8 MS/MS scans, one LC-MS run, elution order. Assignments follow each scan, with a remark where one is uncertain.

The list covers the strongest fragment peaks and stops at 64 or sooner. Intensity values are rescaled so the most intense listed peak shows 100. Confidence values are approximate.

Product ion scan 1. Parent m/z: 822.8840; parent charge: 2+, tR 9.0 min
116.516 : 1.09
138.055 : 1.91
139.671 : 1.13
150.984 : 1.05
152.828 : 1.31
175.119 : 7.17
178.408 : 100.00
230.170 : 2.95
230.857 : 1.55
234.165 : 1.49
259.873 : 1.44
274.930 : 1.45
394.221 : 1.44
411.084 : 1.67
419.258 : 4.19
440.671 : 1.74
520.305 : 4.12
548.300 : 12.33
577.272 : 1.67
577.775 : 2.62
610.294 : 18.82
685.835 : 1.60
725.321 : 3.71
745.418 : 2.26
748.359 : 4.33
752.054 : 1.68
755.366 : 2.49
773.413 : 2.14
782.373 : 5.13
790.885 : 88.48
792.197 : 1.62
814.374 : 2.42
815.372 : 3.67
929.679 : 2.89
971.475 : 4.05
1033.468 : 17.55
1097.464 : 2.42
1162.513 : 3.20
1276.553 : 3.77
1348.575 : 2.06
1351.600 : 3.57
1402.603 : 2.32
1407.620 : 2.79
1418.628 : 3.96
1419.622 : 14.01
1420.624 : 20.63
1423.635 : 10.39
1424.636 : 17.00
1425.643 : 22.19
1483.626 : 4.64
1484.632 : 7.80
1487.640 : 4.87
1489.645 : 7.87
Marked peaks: 175.119 = y1, 610.294 = y5, 725.321 = y6, 1097.464 = y9, 419.258 = b1, 548.300 = b2, 773.413 = b4, 1033.468 = y9-CH4SO, 1162.513 = y10-CH4SO, 971.475 = b6-CH4SO, 520.305 = a2, 745.418 = a4, 790.885 = precursor-CH4SO 2+, 814.374 = precursor-NH3 2+
Putative IDs:
1. (tmtpro)-NEPQM(ox)DSNYAR (90%)

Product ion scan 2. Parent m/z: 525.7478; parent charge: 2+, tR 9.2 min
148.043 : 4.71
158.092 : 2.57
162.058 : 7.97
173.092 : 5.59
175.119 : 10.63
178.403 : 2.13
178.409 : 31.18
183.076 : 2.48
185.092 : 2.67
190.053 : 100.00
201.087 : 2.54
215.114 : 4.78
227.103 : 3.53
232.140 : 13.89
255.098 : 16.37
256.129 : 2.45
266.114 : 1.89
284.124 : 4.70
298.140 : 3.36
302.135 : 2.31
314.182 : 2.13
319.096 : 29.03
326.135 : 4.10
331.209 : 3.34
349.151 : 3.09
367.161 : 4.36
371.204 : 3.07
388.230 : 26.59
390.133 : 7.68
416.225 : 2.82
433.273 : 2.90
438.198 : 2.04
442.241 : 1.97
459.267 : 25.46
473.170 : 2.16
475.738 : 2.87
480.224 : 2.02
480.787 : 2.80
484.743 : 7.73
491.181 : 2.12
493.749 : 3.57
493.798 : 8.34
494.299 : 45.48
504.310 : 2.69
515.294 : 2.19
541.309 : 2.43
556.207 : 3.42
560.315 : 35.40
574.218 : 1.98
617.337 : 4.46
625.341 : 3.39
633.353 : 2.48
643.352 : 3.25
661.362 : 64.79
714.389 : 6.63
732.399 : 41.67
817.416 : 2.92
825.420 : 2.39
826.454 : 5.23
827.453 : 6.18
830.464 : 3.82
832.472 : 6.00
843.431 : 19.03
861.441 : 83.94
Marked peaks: 175.119 = y1, 232.140 = y2, 331.209 = y3, 388.230 = y4, 459.267 = y5, 560.315 = y6, 661.362 = y7, 732.399 = y8, 861.441 = y9, 190.053 = b1, 319.096 = b2, 390.133 = b3, 491.181 = b4, 158.092 = y1-NH3, 215.114 = y2-NH3, 314.182 = y3-NH3, 371.204 = y4-NH3, 442.241 = y5-NH3, 643.352 = y7-H2O, 714.389 = y8-H2O, 843.431 = y9-H2O, 255.098 = b2-CH4SO, 326.135 = b3-CH4SO, 473.170 = b4-H2O, 574.218 = b5-H2O, 162.058 = a1, 493.749 = precursor-CH4SO 2+, 173.092 = AT internal, 183.076 = EA-H2O internal, 201.087 = EA internal, 284.124 = EAT-H2O internal, 302.135 = EAT internal
Putative IDs:
1. (ac)-M(ox)EATTAGVGR (99%)

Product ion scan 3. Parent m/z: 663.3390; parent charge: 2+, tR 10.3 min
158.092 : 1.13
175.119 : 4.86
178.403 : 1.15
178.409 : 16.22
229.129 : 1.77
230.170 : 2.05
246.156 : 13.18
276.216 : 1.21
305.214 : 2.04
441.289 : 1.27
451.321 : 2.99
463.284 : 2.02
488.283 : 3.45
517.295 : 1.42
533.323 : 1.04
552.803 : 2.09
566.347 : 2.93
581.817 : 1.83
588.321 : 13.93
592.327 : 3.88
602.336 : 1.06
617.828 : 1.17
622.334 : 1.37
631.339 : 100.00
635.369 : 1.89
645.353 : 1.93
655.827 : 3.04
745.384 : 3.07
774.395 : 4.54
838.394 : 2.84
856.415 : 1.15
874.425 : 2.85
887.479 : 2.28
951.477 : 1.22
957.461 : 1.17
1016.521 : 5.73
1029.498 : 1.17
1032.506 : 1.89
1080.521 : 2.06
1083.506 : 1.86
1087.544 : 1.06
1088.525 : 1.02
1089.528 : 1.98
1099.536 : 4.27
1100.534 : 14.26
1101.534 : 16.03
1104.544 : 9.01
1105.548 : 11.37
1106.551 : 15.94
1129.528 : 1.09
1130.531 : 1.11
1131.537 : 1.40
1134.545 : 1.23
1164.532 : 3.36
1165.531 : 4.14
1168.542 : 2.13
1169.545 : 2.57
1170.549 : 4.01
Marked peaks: 175.119 = y1, 246.156 = y2, 488.283 = y4, 745.384 = y6, 874.425 = y7, 838.394 = b4, 951.477 = b5, 1080.521 = b6, 158.092 = y1-NH3, 229.129 = y2-NH3, 856.415 = y7-H2O, 517.295 = b2-CH4SO, 645.353 = b3-CH4SO, 774.395 = b4-CH4SO, 887.479 = b5-CH4SO, 1016.521 = b6-CH4SO, 631.339 = precursor-CH4SO 2+, 305.214 = whole tag
Putative IDs:
1. (tmtpro)-M(ox)EQELEAR (90%)

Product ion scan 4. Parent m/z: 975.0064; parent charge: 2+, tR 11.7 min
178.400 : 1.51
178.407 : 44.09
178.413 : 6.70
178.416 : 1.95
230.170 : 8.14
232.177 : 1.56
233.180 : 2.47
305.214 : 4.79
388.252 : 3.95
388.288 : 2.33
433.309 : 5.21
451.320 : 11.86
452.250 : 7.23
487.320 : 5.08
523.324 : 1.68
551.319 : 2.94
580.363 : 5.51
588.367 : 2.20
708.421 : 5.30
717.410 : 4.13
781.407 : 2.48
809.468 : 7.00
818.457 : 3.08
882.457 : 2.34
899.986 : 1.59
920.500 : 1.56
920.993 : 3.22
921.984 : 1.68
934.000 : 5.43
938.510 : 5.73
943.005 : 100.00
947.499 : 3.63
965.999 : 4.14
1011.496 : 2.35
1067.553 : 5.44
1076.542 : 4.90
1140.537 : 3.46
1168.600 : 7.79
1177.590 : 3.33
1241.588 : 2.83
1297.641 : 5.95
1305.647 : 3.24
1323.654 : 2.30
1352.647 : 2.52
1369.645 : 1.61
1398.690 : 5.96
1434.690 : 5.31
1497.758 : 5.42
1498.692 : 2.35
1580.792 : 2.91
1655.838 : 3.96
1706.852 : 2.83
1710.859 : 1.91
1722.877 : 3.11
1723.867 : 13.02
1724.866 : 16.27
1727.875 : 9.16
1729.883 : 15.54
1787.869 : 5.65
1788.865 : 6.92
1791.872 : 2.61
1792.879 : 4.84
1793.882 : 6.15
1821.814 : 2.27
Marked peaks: 451.320 = y1, 580.363 = y2, 708.421 = y3, 809.468 = y4, 938.510 = y5, 1067.553 = y6, 1168.600 = y7, 1297.641 = y8, 1398.690 = y9, 1497.758 = y10, 452.250 = b1, 551.319 = b2, 781.407 = b4, 882.457 = b5, 1011.496 = b6, 1140.537 = b7, 1241.588 = b8, 1369.645 = b9, 1498.692 = b10, 433.309 = y1-H2O, 920.500 = y5-H2O, 487.320 = b2-CH4SO, 588.367 = b3-CH4SO, 717.410 = b4-CH4SO, 818.457 = b5-CH4SO, 947.499 = b6-CH4SO, 1076.542 = b7-CH4SO, 1177.590 = b8-CH4SO, 1305.647 = b9-CH4SO, 1434.690 = b10-CH4SO, 523.324 = a2, 943.005 = precursor-CH4SO 2+, 965.999 = precursor-H2O 2+, 305.214 = whole tag
Putative IDs:
1. (tmtpro)-M(ox)VTETEETQEK(tmtpro) (99%)

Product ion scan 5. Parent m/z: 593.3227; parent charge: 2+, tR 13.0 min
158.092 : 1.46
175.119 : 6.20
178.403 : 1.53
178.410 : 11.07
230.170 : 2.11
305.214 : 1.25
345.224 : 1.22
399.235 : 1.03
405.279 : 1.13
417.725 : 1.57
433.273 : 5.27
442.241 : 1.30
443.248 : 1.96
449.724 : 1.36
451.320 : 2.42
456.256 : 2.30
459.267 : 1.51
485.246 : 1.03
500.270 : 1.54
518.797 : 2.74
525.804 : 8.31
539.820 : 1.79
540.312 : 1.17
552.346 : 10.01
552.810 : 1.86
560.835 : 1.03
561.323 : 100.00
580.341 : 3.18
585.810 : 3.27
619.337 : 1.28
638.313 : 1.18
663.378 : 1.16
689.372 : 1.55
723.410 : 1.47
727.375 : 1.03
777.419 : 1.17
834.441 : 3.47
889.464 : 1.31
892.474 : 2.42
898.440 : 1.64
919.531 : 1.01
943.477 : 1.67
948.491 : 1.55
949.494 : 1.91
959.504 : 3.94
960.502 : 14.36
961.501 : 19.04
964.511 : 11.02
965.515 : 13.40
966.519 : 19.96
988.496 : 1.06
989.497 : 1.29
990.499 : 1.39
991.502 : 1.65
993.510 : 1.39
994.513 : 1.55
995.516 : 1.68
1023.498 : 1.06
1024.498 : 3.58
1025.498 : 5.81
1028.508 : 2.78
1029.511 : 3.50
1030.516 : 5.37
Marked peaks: 175.119 = y1, 345.224 = y3, 459.267 = y4, 433.273 = b1, 580.341 = b2, 727.375 = b3, 898.440 = b5, 158.092 = y1-NH3, 442.241 = y4-NH3, 689.372 = y6-CH4SO, 663.378 = b3-CH4SO, 777.419 = b4-CH4SO, 834.441 = b5-CH4SO, 993.510 = b6-H2O, 405.279 = a1, 552.346 = a2, 561.323 = precursor-CH4SO 2+, 305.214 = whole tag, 994.513 = b6-H2O iso1, 995.516 = b6-H2O iso2
Putative IDs:
1. (tmtpro)-QFM(ox)NGIR (90%)

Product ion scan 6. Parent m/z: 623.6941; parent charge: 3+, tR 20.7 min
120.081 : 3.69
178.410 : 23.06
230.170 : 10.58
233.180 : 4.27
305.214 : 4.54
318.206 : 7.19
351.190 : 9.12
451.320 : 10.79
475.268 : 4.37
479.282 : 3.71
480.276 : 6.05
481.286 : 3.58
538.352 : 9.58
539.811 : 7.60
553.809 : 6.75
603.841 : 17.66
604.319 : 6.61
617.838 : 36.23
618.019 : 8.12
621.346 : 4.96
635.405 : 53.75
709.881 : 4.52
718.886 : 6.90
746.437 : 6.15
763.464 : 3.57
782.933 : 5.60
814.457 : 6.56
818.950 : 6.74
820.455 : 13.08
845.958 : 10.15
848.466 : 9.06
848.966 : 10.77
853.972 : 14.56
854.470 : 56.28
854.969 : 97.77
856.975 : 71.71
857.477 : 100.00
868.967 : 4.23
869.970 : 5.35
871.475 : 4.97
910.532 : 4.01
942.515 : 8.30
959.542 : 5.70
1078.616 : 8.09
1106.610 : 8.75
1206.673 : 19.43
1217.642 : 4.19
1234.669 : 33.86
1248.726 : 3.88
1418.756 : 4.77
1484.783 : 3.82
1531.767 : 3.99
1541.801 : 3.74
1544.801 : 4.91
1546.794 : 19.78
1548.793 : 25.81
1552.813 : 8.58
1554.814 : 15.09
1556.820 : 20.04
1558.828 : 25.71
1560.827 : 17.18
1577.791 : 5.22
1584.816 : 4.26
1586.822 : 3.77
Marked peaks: 451.320 = y1, 538.352 = y2, 635.405 = y3, 318.206 = y3 2+, 763.464 = y4, 910.532 = y5, 1248.726 = y8, 621.346 = b2, 959.542 = b5, 480.276 = b5 2+, 1106.610 = b6, 553.809 = b6 2+, 1234.669 = b7, 617.838 = b7 2+, 1418.756 = b9, 709.881 = b9 2+, 746.437 = y4-NH3, 604.319 = b2-NH3, 351.190 = b3-NH3 2+, 814.457 = b4-NH3, 942.515 = b5-NH3, 1217.642 = b7-NH3, 1078.616 = a6, 1206.673 = a7, 618.019 = precursor-NH3 3+, 120.081 = immonium F, 305.214 = whole tag
Putative IDs:
1. (tmtpro)-C(cam)RPLQFQPSK(tmtpro) (99%)

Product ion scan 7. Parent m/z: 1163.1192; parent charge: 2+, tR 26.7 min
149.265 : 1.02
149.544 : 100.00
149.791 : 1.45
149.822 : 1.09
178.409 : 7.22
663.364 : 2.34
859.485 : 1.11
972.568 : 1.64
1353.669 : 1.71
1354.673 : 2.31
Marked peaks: 1353.669 = y9, 663.364 = b3, 859.485 = b5, 972.568 = b6, 1354.673 = y9 iso1
Putative IDs:
1. (tmtpro)-TQEPVLPEDTTTEEK(tmtpro) (60%)

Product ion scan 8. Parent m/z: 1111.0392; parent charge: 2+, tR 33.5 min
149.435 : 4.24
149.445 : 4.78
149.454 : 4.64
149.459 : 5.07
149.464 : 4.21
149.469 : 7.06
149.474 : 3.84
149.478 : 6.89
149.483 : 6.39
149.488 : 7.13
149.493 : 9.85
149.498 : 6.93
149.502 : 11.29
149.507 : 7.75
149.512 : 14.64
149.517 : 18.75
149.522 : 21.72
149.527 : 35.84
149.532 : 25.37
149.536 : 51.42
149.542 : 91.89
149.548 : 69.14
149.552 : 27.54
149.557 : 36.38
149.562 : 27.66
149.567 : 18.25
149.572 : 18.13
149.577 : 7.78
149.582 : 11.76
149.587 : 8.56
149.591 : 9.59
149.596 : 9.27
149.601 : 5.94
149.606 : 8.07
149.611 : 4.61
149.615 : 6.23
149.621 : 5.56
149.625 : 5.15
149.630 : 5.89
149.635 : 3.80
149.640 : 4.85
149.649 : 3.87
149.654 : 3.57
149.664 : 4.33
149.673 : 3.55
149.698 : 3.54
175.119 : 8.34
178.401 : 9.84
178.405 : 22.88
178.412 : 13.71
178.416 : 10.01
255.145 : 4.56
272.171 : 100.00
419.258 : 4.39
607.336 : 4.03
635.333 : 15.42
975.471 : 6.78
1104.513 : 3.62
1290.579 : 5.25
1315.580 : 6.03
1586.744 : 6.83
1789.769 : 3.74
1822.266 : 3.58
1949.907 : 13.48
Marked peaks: 175.119 = y1, 272.171 = y2, 1586.744 = y14, 419.258 = b1, 635.333 = b3, 975.471 = b6, 1104.513 = b7, 1290.579 = b9, 1949.907 = b15, 255.145 = y2-NH3, 607.336 = a3
Putative IDs:
1. (tmtpro)-NSEPQDEGELFQGVDPR (90%)

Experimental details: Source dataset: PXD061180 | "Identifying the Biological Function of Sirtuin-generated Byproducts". The sample was taken from Homo sapiens. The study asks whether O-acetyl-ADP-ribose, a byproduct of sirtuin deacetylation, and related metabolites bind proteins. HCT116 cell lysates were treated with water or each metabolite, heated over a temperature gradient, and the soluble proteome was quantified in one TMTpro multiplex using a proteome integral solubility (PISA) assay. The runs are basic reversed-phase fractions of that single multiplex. Conditions of this sample: strain: HCT116; material: cell lysate; extract: soluble fraction after 48-58 °C heat gradient; multiplexed treatments: water control, O-acetyl-ADP-ribose, ADP-ribose, nicotinamide, NAD, AMP (1 mM each). The proteins were cleaved with trypsin. The peptide ions were fragmented by HCD; the mass spectrometer was Orbitrap Fusion Lumos.